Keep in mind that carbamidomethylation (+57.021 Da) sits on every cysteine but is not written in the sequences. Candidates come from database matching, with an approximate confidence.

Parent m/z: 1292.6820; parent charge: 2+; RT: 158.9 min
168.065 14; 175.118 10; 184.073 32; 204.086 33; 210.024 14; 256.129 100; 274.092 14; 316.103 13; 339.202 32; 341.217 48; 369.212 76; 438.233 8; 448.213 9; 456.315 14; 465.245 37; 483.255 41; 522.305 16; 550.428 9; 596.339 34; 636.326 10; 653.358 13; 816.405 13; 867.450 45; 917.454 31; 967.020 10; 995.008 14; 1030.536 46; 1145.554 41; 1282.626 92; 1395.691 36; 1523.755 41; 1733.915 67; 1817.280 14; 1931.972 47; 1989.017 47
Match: [+27.9949]-INLNLGPTPIQIHDLTYMFLSR [90%]
Mass error: -1.0 ppm
Explained intensity: 84%
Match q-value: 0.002
Order not shown by the fragments: I1-N2, P7-T8, P9-I10, Y17-M18, F19-S21
Fragment ions: 175.118 [y1]; 522.305 [y4]; 816.405 [y6]; 917.454 [y7]; 1030.536 [y8]; 1145.554 [y9]; 1282.626 [y10]; 1395.691 [y11]; 1523.755 [y12]; 1733.915 [y14]; 867.450 [y14²⁺]; 1931.972 [y16]; 1989.017 [y17]; 995.008 [y17²⁺]; 256.129 [b2]; 369.212 [b3]; 483.255 [b4]; 596.339 [b5]; 653.358 [b6]; 465.245 [b4-H2O]; 636.326 [b6-NH3]; 341.217 [a3]; 339.202 [internal PIQ]

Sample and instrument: Species sampled: Salmo salar. Experimental condition: material: blood plasma. The proteins were cleaved with trypsin. Data were collected on Q Exactive.